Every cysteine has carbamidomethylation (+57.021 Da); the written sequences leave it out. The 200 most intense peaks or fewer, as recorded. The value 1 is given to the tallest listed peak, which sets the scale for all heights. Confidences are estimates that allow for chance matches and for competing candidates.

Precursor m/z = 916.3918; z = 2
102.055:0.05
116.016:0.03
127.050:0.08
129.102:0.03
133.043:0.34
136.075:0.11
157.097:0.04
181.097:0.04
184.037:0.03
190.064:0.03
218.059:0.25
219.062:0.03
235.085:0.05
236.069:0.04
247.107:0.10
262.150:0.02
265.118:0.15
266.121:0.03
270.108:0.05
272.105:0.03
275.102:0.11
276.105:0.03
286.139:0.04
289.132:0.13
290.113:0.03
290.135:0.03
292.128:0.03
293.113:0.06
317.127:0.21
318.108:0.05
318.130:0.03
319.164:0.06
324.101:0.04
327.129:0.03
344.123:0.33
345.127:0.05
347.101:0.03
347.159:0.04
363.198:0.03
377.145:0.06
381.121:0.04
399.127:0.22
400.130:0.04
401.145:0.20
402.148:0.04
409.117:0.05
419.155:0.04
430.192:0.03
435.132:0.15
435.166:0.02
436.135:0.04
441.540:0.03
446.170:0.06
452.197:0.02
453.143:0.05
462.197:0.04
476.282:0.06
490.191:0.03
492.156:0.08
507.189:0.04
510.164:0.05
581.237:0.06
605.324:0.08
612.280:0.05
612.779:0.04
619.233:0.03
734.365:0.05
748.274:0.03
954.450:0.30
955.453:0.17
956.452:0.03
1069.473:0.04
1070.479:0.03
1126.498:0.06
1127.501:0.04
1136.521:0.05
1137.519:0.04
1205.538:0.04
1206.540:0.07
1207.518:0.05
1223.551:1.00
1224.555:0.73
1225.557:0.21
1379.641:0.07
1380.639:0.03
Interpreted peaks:
y2: 262.150
y3: 363.198
y4: 476.282
y5: 605.324
y6: 734.365
y8: 954.450
y9: 1069.473
y10: 1126.498
y11: 1223.551
y11²⁺: 612.280
y13: 1379.641
b2: 293.113
b3: 453.143
b4: 510.164
y11-H2O: 1205.538
b2-H2O: 275.102
b3-H2O: 435.132
b4-H2O: 492.156
a1: 102.055
a2: 265.118
int. GV-CO: 129.102
int. GV: 157.097
int. CG-CO: 190.064
int. CG: 218.059
int. PGD: 270.108
int. CGV: 317.127
int. YC: 324.101
int. PGDG: 327.129
int. YCG: 381.121
int. PGDGY: 490.191
int. PGDGYE: 619.233
imm C(cam): 133.043
imm Y: 136.075
int. CG M+1: 219.062
a2 M+1: 266.121
b2-H2O M+1: 276.105
int. CGV M+1: 318.130
b3-H2O M+1: 436.135
y11²⁺ M+1: 612.779
y8 M+1: 955.453
y8 M+2: 956.452
y9 M+1: 1070.479
y10 M+1: 1127.501
y11 M+1: 1224.555
y11 M+2: 1225.557
y13 M+1: 1380.639
Call: EYCGVPGDGYEELTRS
Probability: 0.99
Close rivals: none
Formula: C77H114N20O30S
Mass error: -2.2 ppm
Explained intensity: 68%
Source protein: Protein AMBP (Ambp, Q64240)
Location: 334-349
Protein's organism: Rattus norvegicus
Observed mass: 1830.769 Da
Order not fixed by the main ion series: E1-Y2, G9-Y10, R15-S16

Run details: Species of origin: Rattus norvegicus. The study defines the protein composition of scent marks deposited by female rats and compares it with voided urine and clitoral gland extracts to identify the tissue origin of scent proteins. Samples come from Brown Norway and Wistar Han laboratory females and from wild-caught females, and were analysed by label-free quantitative proteomics. Experimental condition: method: nanoLC-MS/MS, data-dependent acquisition, label-free. Proteolysis: trypsin.